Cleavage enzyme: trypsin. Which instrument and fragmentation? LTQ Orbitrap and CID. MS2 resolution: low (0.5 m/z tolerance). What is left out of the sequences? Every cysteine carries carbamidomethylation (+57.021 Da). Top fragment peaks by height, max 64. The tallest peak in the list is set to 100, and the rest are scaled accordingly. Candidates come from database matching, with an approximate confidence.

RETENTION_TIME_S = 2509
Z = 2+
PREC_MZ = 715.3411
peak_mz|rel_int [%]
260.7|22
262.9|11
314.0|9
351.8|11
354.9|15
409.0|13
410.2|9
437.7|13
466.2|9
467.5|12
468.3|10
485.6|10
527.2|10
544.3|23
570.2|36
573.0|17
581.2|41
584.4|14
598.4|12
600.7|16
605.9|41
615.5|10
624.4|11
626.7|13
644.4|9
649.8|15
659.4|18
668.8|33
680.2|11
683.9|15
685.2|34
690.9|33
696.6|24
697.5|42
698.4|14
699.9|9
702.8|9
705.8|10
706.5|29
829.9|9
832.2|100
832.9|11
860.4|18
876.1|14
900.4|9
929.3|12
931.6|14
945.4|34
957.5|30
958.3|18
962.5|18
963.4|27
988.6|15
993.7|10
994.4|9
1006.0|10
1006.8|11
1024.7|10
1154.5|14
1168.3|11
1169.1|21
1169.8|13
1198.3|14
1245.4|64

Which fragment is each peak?
570.2 = y4; 581.2 = b6-NH3; 685.2 = y5; 706.5 = prec-H2O++; 832.2 = y6; 860.4 = b8; 945.4 = y7; 1154.5 = b10; 1245.4 = y10

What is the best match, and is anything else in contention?
AIGNEIFDYMEK
Certainty: very high

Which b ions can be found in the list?
b8 and b10.

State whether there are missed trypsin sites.
None.

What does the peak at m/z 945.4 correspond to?
m/z 945.4 is due to y7, that is, the last 7 residues (IFDYMEK), charge 1+.